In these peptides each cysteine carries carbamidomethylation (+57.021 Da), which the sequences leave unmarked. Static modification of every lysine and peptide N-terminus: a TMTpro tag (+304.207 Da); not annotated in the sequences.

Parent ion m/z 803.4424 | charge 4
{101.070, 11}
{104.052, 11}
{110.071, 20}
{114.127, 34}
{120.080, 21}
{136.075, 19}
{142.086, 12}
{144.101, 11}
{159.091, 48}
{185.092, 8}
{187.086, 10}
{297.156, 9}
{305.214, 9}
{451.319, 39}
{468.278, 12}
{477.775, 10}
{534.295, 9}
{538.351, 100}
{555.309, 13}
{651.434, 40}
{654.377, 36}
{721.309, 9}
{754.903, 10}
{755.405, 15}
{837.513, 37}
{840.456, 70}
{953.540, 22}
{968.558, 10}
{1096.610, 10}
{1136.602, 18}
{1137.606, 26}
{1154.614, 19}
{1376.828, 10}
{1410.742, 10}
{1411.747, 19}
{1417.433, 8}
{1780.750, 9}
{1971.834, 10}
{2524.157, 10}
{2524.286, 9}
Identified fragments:
538.35 → y2
840.46 → b4
159.09 → imm(W)
651.43 → y3
451.32 → y1
837.51 → y4
654.38 → b3
953.54 → b5
120.08 → imm(F)
1154.61 → b8
136.08 → imm(Y)
1136.60 → b8-H2O
555.31 → b2
468.28 → b1
101.07 → imm(Q)
104.05 → imm(M)
968.56 → y5
1096.61 → y6
305.21 → whole tag
Likeliest peptide: YSVWIGGSILASLSTFQQMWISK, 99%
Modifications: only the fixed ones
Molecular formula: C138[13C]14H234N30[15N]4O39S
Precursor mass error: -1.2 ppm
Share of listed intensity explained: 67%
Bond coverage: 12 of 22
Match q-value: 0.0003

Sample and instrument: The sample originates from Homo sapiens. Conditions of this sample: strain: SW1990; material: pancreatic cancer cells. For digestion, trypsin was used. The spectra come from Orbitrap Exploris 480, and fragmentation was by HCD.